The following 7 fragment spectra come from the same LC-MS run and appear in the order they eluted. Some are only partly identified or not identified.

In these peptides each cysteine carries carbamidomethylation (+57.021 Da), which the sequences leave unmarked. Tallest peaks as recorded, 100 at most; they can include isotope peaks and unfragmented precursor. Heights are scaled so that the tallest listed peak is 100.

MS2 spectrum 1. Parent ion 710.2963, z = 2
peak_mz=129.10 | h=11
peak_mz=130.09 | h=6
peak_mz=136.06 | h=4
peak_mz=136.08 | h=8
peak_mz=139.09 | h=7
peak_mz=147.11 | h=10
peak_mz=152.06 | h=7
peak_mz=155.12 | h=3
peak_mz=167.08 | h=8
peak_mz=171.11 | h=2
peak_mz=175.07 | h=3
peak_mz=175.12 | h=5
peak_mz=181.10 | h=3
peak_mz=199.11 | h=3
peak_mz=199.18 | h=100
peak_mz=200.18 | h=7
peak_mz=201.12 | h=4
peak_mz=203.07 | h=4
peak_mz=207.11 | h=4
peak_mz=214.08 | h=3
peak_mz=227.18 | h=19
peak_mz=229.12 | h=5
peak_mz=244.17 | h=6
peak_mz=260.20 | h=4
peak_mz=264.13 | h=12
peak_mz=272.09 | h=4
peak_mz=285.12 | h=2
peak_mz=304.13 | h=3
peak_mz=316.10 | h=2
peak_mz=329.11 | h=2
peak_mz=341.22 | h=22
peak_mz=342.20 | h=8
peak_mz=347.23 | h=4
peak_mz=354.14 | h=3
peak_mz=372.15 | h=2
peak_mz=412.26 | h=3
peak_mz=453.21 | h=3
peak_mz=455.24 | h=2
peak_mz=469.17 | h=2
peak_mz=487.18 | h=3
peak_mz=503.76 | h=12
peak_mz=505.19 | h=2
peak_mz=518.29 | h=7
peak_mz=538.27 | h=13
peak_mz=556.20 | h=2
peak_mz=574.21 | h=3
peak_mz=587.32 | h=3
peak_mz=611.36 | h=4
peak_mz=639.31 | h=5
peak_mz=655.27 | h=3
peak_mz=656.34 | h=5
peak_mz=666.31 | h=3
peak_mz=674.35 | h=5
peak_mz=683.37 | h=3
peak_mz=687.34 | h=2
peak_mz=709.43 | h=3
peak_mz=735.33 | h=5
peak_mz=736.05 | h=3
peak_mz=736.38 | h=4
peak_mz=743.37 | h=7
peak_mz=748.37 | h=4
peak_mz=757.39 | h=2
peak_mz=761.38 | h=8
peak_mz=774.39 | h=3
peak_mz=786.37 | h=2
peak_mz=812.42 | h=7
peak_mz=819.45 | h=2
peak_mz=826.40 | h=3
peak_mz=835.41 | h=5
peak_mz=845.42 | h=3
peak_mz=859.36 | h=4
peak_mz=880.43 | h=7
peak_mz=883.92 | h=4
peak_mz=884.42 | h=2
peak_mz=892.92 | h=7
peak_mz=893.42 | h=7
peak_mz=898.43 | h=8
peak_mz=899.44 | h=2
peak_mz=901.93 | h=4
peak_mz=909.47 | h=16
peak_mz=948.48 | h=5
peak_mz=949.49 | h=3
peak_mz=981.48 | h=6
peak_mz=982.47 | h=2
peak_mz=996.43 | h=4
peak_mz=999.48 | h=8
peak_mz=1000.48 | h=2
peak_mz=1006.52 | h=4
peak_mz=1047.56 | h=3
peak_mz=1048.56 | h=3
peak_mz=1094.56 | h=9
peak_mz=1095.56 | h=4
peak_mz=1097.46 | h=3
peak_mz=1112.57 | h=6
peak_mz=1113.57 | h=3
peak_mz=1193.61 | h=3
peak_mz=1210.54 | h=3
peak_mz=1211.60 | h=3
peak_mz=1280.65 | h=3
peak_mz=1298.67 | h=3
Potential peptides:
1) DMS[+79.9663]PPEGDVAPPK | 99%
Modified residues: phosphorylation on S3
Assigned peaks: 129.10 -> y1-H2O, 130.09 -> y1-NH3, 147.11 -> y1, 244.17 -> y2, 316.10 -> b3-H3PO4, 341.22 -> y3, 412.26 -> y4, 455.24 -> y9 2+, 503.76 -> y10 2+, 538.27 -> y11-H3PO4 2+, 683.37 -> y7, 812.42 -> y8, 909.47 -> y9, 1006.52 -> y10

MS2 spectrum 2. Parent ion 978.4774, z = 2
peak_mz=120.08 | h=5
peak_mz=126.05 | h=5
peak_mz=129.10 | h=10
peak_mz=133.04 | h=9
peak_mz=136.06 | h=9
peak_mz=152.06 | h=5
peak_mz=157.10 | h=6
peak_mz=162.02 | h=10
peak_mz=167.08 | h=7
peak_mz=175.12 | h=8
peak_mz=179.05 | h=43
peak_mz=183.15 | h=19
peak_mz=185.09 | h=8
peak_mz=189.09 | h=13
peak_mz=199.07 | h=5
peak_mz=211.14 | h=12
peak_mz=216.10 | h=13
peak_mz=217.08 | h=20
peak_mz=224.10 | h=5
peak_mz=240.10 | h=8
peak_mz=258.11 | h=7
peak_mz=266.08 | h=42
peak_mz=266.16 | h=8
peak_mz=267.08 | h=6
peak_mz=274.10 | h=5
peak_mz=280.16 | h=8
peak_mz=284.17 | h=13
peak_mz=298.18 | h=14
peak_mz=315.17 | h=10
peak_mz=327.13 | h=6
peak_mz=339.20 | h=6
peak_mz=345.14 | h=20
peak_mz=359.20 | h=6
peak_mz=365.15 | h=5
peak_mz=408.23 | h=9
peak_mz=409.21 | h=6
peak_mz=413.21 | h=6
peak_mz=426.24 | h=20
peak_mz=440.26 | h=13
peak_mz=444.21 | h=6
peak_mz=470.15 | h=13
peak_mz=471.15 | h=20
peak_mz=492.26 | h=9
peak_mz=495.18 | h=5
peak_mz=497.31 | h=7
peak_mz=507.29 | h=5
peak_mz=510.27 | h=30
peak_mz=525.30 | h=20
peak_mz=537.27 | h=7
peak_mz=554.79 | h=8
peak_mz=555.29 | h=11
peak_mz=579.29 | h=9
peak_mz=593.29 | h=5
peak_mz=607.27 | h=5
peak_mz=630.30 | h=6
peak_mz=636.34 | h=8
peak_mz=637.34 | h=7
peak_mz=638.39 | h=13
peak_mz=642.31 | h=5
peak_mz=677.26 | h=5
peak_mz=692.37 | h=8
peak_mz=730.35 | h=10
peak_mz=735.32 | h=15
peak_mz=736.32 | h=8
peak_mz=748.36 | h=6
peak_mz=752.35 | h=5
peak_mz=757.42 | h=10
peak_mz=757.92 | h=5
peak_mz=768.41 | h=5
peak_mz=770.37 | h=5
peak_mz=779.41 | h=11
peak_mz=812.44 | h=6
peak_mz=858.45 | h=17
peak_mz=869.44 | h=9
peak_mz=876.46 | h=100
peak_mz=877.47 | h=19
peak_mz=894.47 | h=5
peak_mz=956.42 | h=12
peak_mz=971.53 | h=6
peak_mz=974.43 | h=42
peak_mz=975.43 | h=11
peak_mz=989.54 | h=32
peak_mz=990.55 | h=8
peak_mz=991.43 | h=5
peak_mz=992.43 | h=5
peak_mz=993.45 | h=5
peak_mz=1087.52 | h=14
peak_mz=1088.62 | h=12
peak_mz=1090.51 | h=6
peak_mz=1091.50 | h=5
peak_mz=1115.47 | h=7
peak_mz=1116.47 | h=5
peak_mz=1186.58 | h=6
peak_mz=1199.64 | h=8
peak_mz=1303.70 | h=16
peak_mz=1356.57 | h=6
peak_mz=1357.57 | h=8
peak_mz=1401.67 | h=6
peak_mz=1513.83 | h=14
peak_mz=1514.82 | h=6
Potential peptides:
1) SEQPLSQVLPSLS[+79.9663]PEHK | 99%
Modified residues: phosphorylation on S13
Assigned peaks: 129.10 -> y1-H2O, 157.10 -> int(PS-CO), 167.08 -> int(PS-H2O), 183.15 -> int(PL-CO), 185.09 -> int(PS), 189.09 -> a2, 199.07 -> b2-H2O, 211.14 -> int(PL), 216.10 -> int(SQ), 217.08 -> b2, 240.10 -> int(EQ-H2O), 258.11 -> int(EQ), 266.16 -> y2-H2O, 280.16 -> int(PLS-H2O), 284.17 -> y2, 298.18 -> int(PLS), 315.17 -> int(SQV), 327.13 -> b3-H2O, 339.20 -> int(QPL), 345.14 -> b3, 492.26 -> y4-H2O, 510.27 -> y4, 525.30 -> int(PLSQV), 537.27 -> b5-H2O, 579.29 -> y5-H3PO4, 638.39 -> int(PLSQVL), 642.31 -> b6, 677.26 -> y5, 692.37 -> y6-H3PO4, 757.42 -> y14-H3PO4 2+, 757.92 -> y14-H3PO4 2+ M+1, 770.37 -> b7, 779.41 -> y7-H3PO4, 869.44 -> b8, 876.46 -> y8-H3PO4, 956.42 -> y8-H2O, 974.43 -> y8, 975.43 -> y8 M+1, 989.54 -> y9-H3PO4, 990.55 -> y9-H3PO4 M+1, 1087.52 -> y9, 1088.62 -> y10-H3PO4, 1186.58 -> y10, 1303.70 -> y12-H3PO4, 1401.67 -> y12, 1513.83 -> y14-H3PO4

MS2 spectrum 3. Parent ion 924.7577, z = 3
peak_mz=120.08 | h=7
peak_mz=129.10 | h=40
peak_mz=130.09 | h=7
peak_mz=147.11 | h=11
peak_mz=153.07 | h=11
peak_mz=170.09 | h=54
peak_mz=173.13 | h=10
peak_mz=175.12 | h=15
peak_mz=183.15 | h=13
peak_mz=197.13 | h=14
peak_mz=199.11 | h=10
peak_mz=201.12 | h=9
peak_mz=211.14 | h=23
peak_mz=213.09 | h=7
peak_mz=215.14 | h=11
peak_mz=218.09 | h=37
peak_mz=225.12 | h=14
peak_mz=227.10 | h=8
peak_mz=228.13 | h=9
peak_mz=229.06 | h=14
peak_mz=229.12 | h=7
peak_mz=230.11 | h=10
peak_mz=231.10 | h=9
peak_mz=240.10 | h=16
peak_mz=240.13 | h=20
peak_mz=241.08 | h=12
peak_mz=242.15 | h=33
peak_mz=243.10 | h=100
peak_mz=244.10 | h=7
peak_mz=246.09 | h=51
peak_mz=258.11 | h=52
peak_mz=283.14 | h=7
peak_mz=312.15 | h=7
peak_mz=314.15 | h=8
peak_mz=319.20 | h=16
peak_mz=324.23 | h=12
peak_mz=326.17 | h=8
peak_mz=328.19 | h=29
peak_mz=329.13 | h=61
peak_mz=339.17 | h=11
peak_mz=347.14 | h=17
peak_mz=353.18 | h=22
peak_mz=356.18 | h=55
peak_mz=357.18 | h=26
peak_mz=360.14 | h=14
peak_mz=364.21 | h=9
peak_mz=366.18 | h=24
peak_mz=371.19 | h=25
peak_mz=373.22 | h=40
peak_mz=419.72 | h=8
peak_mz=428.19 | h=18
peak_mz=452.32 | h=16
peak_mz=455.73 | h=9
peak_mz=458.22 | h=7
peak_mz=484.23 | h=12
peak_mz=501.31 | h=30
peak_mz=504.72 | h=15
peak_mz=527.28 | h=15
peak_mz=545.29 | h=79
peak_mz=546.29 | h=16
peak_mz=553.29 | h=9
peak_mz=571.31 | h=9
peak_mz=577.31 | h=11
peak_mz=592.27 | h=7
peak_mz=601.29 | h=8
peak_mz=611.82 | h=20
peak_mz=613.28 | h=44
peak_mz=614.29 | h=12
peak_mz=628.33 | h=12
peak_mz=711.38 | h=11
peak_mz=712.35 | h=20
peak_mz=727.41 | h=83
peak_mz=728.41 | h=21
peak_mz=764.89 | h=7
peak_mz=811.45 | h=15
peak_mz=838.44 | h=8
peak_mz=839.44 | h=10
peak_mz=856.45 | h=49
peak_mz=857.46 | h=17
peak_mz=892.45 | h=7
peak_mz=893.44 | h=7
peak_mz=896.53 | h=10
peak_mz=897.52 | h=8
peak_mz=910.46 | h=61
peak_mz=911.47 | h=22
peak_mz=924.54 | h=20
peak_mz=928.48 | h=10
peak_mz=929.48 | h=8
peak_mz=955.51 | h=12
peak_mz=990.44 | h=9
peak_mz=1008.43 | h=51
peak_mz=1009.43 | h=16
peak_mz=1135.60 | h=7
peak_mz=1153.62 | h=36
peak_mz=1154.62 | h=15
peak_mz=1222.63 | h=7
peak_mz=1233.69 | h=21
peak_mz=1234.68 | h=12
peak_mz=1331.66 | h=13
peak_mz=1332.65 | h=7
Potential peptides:
1) NMTVEQLLTGS[+79.9663]PTS[+79.9663]PTVEPEKPTR | 75%
2) NMTVEQLLT[+79.9663]GSPTS[+79.9663]PTVEPEKPTR | 10%
3) NMTVEQLLTGSPT[+79.9663]S[+79.9663]PTVEPEKPTR | 5%
Assigned peaks for the leading candidate: 175.12 -> y1, 218.09 -> a2, 229.06 -> b2-NH3, 246.09 -> b2, 326.17 -> int(VEP), 329.13 -> b3-H2O, 339.17 -> int(VEQ-H2O), 347.14 -> b3, 353.18 -> int(EQL-H2O), 357.18 -> int(VEQ), 364.21 -> y6 2+, 371.19 -> int(EQL), 373.22 -> y3, 419.72 -> y7-H2O 2+, 428.19 -> b4-H2O, 458.22 -> int(TVEQ), 484.23 -> int(EPEK), 501.31 -> y4, 553.29 -> int(PEKPT), 577.31 -> y10 2+, 611.82 -> y11-H3PO4 2+, 727.41 -> y6, 728.41 -> y6 M+1, 838.44 -> y7-H2O, 856.45 -> y7, 857.46 -> y7 M+1, 955.51 -> y8, 1135.60 -> y10-H2O, 1153.62 -> y10, 1154.62 -> y10 M+1, 1222.63 -> y11-H3PO4

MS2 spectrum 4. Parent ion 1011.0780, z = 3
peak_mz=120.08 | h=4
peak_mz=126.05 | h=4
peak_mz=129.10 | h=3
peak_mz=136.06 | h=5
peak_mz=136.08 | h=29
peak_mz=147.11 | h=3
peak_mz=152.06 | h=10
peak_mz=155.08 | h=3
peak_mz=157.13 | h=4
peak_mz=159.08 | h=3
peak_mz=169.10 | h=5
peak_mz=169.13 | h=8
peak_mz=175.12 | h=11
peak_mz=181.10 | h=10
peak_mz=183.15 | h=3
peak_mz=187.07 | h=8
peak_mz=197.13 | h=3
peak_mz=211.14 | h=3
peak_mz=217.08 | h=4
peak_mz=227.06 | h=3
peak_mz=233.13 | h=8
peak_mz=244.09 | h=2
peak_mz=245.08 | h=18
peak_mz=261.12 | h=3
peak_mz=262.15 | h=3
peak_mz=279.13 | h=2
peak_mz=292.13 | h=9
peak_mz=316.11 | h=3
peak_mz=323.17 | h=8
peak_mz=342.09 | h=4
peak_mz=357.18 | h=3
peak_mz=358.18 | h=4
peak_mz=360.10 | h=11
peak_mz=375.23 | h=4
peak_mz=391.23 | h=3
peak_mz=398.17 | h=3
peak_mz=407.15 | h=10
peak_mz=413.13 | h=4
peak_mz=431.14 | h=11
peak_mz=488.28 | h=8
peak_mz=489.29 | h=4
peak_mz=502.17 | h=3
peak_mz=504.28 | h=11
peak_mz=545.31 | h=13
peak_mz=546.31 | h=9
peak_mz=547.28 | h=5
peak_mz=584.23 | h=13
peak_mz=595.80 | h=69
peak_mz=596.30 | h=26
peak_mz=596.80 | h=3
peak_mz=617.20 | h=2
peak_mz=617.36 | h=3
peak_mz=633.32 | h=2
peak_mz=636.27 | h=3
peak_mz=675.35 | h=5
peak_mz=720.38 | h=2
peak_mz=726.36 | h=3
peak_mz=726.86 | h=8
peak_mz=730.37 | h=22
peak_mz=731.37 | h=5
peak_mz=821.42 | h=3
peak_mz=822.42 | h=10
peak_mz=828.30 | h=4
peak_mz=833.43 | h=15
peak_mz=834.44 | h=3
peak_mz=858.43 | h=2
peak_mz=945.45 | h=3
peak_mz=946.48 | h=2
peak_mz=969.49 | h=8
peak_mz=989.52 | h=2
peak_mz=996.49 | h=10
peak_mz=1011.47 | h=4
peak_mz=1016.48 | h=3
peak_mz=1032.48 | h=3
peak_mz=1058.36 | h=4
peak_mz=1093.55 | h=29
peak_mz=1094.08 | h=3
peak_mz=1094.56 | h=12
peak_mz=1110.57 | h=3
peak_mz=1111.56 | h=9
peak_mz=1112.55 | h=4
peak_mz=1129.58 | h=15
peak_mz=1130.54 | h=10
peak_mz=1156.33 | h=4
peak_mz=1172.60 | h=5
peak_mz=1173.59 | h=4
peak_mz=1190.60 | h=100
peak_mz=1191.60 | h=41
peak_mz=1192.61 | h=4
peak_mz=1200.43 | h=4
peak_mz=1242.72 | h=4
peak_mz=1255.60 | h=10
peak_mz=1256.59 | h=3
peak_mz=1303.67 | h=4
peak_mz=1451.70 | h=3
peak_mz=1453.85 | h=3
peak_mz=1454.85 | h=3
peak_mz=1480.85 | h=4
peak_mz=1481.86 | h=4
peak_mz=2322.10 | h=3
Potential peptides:
1) AGAS[+79.9663]EGEDEDDAADEDALPPYSELELSR | 99%
Modified residues: phosphorylation on S4
Assigned peaks: 136.08 -> imm Y, 159.08 -> int(EG-CO), 175.12 -> y1, 183.15 -> int(LP-CO), 187.07 -> int(EG), 211.14 -> int(LP), 217.08 -> int(SE), 227.06 -> int(ED-H2O), 233.13 -> int(PY-CO), 245.08 -> int(ED), 261.12 -> int(PY), 262.15 -> y2, 316.11 -> int(EGE), 342.09 -> int(DED-H2O), 358.18 -> int(PPY), 360.10 -> int(DED), 375.23 -> y3, 398.17 -> b5-H3PO4, 431.14 -> int(EGED), 504.28 -> y4, 547.28 -> y9 2+, 584.23 -> b7-H3PO4, 595.80 -> y10 2+, 596.30 -> y10 2+ M+1, 596.80 -> y10 2+ M+2, 617.36 -> y5, 828.30 -> b9-H3PO4, 833.43 -> y7, 834.44 -> y7 M+1, 996.49 -> y8, 1058.36 -> b11-H3PO4, 1093.55 -> y9, 1094.56 -> y9 M+1, 1156.33 -> b11, 1172.60 -> y10-H2O, 1190.60 -> y10, 1191.60 -> y10 M+1, 1192.61 -> y10 M+2, 1200.43 -> b13-H3PO4, 1303.67 -> y11

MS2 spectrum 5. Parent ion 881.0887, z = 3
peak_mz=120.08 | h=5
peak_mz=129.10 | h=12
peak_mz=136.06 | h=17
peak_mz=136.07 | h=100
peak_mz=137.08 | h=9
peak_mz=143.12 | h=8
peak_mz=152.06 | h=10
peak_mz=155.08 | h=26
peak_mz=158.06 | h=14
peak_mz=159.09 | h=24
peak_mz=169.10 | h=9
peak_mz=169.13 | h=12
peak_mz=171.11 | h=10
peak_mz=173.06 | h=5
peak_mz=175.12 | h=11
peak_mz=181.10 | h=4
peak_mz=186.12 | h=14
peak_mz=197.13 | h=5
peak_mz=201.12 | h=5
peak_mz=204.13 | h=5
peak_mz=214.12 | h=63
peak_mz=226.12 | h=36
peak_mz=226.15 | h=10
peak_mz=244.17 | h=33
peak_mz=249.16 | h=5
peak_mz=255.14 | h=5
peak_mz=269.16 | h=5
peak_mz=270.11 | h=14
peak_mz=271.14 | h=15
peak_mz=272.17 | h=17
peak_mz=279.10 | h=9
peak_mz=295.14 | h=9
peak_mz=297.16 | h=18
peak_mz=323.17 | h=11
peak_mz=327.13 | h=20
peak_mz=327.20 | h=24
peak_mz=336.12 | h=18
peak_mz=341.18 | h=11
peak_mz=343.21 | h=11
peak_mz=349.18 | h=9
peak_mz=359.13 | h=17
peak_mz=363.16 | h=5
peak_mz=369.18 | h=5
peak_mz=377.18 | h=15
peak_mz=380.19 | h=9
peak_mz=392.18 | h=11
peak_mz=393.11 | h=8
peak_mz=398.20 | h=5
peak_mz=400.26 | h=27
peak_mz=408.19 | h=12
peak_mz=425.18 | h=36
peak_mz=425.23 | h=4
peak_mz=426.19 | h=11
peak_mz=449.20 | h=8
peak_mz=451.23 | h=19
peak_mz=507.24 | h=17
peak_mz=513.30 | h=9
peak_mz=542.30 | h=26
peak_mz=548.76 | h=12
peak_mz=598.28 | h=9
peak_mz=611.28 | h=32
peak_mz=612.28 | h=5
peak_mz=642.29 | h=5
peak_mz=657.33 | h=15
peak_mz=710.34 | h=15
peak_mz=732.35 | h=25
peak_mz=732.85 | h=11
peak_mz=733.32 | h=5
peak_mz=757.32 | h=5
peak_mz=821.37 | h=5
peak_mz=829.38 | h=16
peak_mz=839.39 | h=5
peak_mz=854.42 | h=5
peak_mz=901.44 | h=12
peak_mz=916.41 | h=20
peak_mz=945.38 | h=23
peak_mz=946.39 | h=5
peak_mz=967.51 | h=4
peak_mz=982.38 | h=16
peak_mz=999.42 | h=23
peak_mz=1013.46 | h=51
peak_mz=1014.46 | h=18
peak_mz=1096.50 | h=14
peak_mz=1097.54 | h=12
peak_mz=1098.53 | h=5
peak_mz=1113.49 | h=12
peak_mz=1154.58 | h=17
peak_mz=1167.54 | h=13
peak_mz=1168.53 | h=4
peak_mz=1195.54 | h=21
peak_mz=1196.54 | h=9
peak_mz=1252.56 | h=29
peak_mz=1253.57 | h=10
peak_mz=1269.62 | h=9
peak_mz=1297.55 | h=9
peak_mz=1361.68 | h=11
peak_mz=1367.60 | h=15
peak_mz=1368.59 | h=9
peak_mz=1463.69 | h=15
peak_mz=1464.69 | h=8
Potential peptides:
1) GPGDVVSIEILPGAAAT[+79.9663]PSGDDAQAPR | 99%
Modified residues: phosphorylation on T17
Assigned peaks: 155.08 -> b2, 175.12 -> y1, 214.12 -> int(AAA), 226.12 -> int(PGA), 255.14 -> y2-NH3, 270.11 -> int(PGD), 271.14 -> int(AQA), 272.17 -> y2, 297.16 -> int(QAP), 327.13 -> b4, 343.21 -> y3, 369.18 -> int(PGDV), 398.20 -> a5, 408.19 -> b5-H2O, 426.19 -> b5, 507.24 -> y10 2+, 542.30 -> y5, 548.76 -> y11-H3PO4 2+, 657.33 -> y6, 732.35 -> y16-H3PO4 2+, 732.85 -> y16-H3PO4 2+ M+1, 829.38 -> y8, 854.42 -> b9, 916.41 -> y9, 967.51 -> b10, 1013.46 -> y10, 1014.46 -> y10 M+1, 1096.50 -> y11-H3PO4, 1167.54 -> y12-H3PO4, 1168.53 -> y12-H3PO4 M+1, 1463.69 -> y16-H3PO4, 1464.69 -> y16-H3PO4 M+1

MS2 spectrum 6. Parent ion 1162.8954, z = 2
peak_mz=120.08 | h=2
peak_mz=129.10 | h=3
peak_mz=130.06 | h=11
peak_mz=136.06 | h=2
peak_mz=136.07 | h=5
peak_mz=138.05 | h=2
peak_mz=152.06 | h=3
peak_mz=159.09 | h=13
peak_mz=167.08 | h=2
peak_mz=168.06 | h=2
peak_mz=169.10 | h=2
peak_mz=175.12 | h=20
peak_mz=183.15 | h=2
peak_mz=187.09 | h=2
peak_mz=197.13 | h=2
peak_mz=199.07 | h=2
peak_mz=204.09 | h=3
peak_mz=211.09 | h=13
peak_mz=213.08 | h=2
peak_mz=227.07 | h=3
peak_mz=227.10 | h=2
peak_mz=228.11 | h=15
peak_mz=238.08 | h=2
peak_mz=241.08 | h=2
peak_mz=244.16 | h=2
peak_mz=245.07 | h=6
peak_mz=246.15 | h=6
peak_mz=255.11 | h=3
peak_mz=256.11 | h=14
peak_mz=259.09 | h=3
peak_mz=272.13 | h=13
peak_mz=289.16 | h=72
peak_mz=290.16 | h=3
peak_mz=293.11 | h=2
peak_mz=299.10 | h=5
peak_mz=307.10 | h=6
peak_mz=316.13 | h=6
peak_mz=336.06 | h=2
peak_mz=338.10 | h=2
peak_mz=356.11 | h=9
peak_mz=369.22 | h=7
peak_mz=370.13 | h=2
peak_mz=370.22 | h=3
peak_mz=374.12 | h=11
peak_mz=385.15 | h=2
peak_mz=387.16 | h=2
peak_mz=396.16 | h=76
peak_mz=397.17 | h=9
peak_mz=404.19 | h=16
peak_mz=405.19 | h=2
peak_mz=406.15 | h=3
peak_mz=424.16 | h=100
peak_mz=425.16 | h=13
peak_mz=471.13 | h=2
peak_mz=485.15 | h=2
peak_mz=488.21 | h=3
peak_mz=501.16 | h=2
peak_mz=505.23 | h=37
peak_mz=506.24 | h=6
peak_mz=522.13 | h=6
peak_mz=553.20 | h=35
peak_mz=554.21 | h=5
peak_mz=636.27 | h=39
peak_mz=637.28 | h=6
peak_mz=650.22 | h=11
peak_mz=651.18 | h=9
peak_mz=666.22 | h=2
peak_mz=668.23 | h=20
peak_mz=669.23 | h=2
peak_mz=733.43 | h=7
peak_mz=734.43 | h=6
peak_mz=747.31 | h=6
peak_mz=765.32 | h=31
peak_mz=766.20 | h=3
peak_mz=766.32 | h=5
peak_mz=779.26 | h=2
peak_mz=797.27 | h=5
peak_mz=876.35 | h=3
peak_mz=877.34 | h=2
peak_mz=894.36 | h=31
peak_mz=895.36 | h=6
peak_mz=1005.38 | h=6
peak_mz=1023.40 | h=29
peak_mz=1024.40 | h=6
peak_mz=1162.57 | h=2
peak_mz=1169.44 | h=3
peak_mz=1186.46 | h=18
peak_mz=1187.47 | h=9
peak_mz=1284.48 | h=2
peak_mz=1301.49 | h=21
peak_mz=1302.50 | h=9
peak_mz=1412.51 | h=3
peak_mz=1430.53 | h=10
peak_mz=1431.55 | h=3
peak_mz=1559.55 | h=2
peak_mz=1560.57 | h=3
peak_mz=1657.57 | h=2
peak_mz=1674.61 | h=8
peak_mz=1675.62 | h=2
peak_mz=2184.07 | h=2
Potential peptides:
1) [-17.0265]-QGS[+79.9663]WEDEEDYEEEMTDNR | 99%
Modified residues: cyclisation to pyroglutamate on the N-terminus and phosphorylation on S3
Assigned peaks: 136.07 -> imm Y, 159.09 -> imm W, 175.12 -> y1, 227.07 -> int(ED-H2O), 238.08 -> b3-H3PO4, 241.08 -> int(EE-H2O), 245.07 -> int(ED), 259.09 -> int(EE), 272.13 -> y2-NH3, 289.16 -> y2, 290.16 -> y2 M+1, 293.11 -> int(YE), 316.13 -> int(WE), 336.06 -> b3, 356.11 -> int(EDE-H2O), 374.12 -> int(EDE), 387.16 -> y3-NH3, 404.19 -> y3, 405.19 -> y3 M+1, 424.16 -> b4-H3PO4, 425.16 -> b4-H3PO4 M+1, 488.21 -> y4-NH3, 505.23 -> y4, 506.24 -> y4 M+1, 522.13 -> b4, 553.20 -> b5-H3PO4, 554.21 -> b5-H3PO4 M+1, 636.27 -> y5, 637.28 -> y5 M+1, 651.18 -> b5, 668.23 -> b6-H3PO4, 669.23 -> b6-H3PO4 M+1, 747.31 -> y6-H2O, 765.32 -> y6, 766.20 -> b6, 766.32 -> y6 M+1, 797.27 -> b7-H3PO4, 876.35 -> y7-H2O, 877.34 -> y7-NH3, 894.36 -> y7, 895.36 -> y7 M+1, 1023.40 -> y8, 1024.40 -> y8 M+1, 1169.44 -> y9-NH3, 1186.46 -> y9, 1187.47 -> y9 M+1, 1301.49 -> y10, 1302.50 -> y10 M+1, 1412.51 -> y11-H2O, 1430.53 -> y11, 1657.57 -> y13-NH3, 1674.61 -> y13, 1675.62 -> y13 M+1

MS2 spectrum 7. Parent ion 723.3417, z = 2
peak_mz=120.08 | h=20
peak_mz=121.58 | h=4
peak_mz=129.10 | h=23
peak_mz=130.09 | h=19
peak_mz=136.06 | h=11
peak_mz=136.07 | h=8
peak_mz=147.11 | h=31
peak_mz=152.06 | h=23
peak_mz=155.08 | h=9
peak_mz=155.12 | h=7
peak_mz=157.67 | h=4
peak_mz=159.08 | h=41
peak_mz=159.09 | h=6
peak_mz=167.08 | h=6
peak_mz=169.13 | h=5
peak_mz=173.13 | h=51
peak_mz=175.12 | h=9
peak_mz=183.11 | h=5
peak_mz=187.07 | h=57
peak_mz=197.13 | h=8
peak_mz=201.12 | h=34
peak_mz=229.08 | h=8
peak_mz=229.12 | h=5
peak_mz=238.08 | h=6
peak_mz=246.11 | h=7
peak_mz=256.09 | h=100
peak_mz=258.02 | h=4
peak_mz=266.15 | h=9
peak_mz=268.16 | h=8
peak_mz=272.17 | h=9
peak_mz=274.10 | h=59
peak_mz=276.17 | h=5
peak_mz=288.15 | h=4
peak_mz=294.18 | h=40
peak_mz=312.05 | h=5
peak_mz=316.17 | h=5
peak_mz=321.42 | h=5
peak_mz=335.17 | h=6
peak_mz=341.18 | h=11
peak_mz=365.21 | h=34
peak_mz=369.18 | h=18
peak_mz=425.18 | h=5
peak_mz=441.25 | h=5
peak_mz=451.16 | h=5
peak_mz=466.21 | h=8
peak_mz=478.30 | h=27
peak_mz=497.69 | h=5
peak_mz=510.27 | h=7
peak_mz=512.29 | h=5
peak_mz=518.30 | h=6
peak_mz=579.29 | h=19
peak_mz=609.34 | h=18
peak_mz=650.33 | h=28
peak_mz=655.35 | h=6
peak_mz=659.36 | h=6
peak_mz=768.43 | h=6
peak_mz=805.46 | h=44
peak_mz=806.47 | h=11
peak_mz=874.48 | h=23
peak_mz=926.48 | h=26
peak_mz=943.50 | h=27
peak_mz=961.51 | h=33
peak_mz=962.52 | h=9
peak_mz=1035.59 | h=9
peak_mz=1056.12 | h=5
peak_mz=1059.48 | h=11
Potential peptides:
1) DASLSS[+79.9663]PVMLAFK | 90%
2) DASLS[+79.9663]SPVMLAFK | 10%
Modified residues: phosphorylation on S6
Assigned peaks for the leading candidate: 120.08 -> imm F, 129.10 -> y1-H2O, 130.09 -> y1-NH3, 147.11 -> y1, 159.08 -> a2, 169.13 -> int(PV-CO), 173.13 -> int(SL-CO), 183.11 -> int(SL-H2O), 187.07 -> b2, 197.13 -> int(PV), 201.12 -> int(SL), 246.11 -> a3, 256.09 -> b3-H2O, 274.10 -> b3, 276.17 -> y2-H2O, 288.15 -> int(SLS), 294.18 -> y2, 316.17 -> int(MLA), 365.21 -> y3, 369.18 -> b4-H2O, 441.25 -> int(PVML), 478.30 -> y4, 609.34 -> y5, 659.36 -> int(PVMLAF), 805.46 -> y7, 806.47 -> y7 M+1, 874.48 -> y8-H3PO4, 961.51 -> y9-H3PO4, 962.52 -> y9-H3PO4 M+1, 1059.48 -> y9

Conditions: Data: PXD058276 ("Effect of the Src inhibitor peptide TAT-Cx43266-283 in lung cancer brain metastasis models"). The sample was prepared from Mus musculus. The sample: extract: phosphopeptides (titanium dioxide enrichment). Proteins were subjected to digestion with trypsin. Instrument = Q Exactive.